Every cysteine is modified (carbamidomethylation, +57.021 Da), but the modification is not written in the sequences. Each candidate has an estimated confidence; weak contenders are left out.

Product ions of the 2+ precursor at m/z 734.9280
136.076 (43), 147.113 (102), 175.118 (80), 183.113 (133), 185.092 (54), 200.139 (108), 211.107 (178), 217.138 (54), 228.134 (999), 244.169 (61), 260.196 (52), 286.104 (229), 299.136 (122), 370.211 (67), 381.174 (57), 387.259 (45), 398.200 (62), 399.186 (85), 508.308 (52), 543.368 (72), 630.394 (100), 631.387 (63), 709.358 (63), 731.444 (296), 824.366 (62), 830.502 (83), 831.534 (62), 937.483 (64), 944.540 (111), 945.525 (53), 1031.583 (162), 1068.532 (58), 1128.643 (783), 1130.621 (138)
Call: LNIPSNVTSGVIVR
ID confidence: very high, 99%
Not ruled out: none
Formula: C64H113N19O20
Monoisotopic mass: 1467.8409 Da
Mass error: +0.4 ppm
Intensity explained: 68%
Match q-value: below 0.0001
Residues whose order the peaks leave open: L1-N2, G10-V13
Fragment annotation: 175.12 (y1 +R), 543.37 (y5), 630.39 (y6 +S), 731.44 (y7 +T), 830.50 (y8 +V), 944.54 (y9 +N), 1031.58 (y10 +S), 1128.64 (y11 +P), 228.13 (b2 +LN), 211.11 (b2-NH3), 200.14 (a2), 185.09 (int. PS), 299.14 (int. PSN), 398.20 (int. PSNV)

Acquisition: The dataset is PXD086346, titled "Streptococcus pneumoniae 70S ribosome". Derived from Streptococcus pneumoniae TIGR4. Sample details: strain: TIGR4; material: purified 70S ribosome; extract: in-gel trypsin digest, three gel slices. Proteolysis: trypsin. MS used: Q Exactive HF.